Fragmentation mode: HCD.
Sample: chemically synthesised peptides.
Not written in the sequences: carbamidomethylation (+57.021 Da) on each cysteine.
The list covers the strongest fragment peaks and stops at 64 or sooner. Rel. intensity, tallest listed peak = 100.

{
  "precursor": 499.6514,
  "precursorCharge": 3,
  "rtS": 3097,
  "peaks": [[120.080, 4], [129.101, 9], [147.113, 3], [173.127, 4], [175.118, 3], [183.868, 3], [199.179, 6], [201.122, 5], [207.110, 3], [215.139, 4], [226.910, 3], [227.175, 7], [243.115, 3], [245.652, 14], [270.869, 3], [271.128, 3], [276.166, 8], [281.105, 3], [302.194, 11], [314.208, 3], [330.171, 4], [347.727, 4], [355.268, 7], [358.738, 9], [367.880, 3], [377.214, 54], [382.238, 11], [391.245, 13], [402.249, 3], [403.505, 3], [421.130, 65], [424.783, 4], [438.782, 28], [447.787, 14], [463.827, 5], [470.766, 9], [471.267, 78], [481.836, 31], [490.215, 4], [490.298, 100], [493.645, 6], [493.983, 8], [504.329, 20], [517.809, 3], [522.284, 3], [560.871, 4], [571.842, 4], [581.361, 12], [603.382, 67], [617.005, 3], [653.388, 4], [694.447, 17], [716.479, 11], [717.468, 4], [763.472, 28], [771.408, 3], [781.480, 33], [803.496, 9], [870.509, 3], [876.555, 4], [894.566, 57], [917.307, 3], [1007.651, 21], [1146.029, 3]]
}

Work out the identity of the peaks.
175.118 [y1+] | 276.166 [y2+] | 377.214 [y3+] | 490.298 [y4+] | 245.652 [y4++] | 603.382 [y5+] | 302.194 [y5++] | 358.738 [y6++] | 803.496 [y7+] | 402.249 [y7++] | 571.842 [y10++] | 355.268 [b3+] | 581.361 [b5+] | 694.447 [b6+] | 347.727 [b6++] | 781.480 [b7+] | 391.245 [b7++] | 894.566 [b8+] | 447.787 [b8++] | 1007.651 [b9+] | 504.329 [b9++] | 560.871 [b10++] | 763.472 [b7-H2O+] | 382.238 [b7-H2O++] | 876.555 [b8-H2O+] | 438.782 [b8-H2O++] | 493.645 [parent-H2O+++] | 173.127 [int LS-CO] | 199.179 [int LL-CO] | 201.122 [int LS] | 215.139 [int IT] | 227.175 [int LL] | 314.208 [int LSL] | 653.388 [int PELSLL] | 493.983 [parent-H2O+++ isotope]

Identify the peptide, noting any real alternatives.
KLLPELSLLITTR
ID confidence: 0.99

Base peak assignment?
The peak at m/z 490.298 is y4+: the last 4 residues (ITTR), charge 1+.

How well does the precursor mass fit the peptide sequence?
A theoretical m/z of 499.6519 puts the error at -0.9 ppm.

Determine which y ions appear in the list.
y1, y2, y3, y4, y5, y6, y7 and y10.

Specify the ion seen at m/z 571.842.
The annotation at m/z 571.842 is y10++, which stands for the last 10 residues (PELSLLITTR), charge 2+.